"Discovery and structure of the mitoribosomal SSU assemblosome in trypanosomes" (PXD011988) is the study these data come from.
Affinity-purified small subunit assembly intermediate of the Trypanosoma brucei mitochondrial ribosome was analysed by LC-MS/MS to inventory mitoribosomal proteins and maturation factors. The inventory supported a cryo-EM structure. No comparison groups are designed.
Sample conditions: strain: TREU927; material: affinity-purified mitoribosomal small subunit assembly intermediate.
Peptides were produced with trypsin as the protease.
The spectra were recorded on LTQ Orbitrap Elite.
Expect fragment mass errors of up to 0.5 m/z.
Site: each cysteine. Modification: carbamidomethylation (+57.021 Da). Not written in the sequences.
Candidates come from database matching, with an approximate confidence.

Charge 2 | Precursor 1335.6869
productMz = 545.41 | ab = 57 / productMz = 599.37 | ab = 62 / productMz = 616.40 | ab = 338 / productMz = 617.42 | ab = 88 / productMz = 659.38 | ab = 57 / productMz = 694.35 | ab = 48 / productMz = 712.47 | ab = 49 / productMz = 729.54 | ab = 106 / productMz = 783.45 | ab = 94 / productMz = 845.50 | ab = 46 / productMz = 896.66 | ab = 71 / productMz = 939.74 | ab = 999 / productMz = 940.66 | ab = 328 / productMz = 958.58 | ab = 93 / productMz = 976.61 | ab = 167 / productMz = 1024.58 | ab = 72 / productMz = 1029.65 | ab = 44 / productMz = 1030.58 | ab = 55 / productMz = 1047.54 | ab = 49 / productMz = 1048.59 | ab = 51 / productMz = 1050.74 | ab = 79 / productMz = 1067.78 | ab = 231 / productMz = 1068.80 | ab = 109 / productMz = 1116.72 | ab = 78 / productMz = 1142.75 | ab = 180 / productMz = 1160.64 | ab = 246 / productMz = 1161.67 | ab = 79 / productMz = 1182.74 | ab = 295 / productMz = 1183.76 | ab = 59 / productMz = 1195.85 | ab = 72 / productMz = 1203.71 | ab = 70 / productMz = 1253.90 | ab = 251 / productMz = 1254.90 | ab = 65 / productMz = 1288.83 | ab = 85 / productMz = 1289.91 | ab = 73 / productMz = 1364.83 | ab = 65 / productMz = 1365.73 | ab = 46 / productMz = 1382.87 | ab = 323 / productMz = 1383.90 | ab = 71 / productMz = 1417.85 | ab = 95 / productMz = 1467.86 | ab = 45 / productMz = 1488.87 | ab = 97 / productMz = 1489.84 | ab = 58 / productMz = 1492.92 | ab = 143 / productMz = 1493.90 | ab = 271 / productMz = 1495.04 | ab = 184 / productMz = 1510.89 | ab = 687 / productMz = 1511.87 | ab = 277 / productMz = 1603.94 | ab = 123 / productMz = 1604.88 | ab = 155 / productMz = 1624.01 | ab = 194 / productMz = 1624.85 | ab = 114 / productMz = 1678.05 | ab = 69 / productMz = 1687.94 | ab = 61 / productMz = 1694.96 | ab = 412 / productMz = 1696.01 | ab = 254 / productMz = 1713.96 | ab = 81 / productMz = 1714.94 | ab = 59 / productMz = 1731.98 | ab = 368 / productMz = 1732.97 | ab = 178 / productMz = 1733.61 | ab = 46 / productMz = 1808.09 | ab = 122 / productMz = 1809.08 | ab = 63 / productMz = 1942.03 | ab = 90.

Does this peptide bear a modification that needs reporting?
None to report.

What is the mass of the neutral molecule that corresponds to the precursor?
The value is 2669.359 Da, the product of (m/z − 1.00728) and 2.

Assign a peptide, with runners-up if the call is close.
* YTPWEWIAIQEADQPLIAEQIR | secure

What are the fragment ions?
545.41 y4; 599.37 y5-NH3; 616.40 y5; 617.42 y5 13C; 659.38 b5-H2O; 712.47 y6-NH3; 729.54 y6; 845.50 b6-H2O; 939.74 y8; 940.66 y8 13C; 958.58 b7-H2O; 976.61 b7; 1029.65 b8-H2O; 1030.58 b8-NH3; 1047.54 b8; 1050.74 y9-NH3; 1067.78 y9; 1068.80 y9 13C; 1142.75 b9-H2O; 1160.64 b9; 1161.67 b9 13C; 1182.74 y10; 1183.76 y10 13C; 1203.71 y20++; 1253.90 y11; 1254.90 y11 13C; 1288.83 b10; 1289.91 b10 13C; 1364.83 y12-H2O; 1365.73 y12-H2O 13C; 1382.87 y12; 1383.90 y12 13C; 1417.85 b11; 1488.87 b12; 1489.84 b12 13C; 1492.92 y13-H2O; 1493.90 y13-NH3; 1495.04 y13-NH3 13C; 1510.89 y13; 1511.87 y13 13C; 1603.94 b13; 1624.01 y14; 1624.85 y14 13C; 1678.05 y15-NH3; 1694.96 y15; 1696.01 y15 13C; 1713.96 b14-H2O; 1731.98 b14; 1732.97 b14 13C; 1808.09 y16; 1809.08 y16 13C; 1942.03 b16

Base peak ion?
Peak at m/z 939.74, assigned y8: the last 8 residues (PLIAEQIR), charge 1+.

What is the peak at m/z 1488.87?
m/z 1488.87 is b12: the first 12 residues (YTPWEWIAIQEA), charge 1+.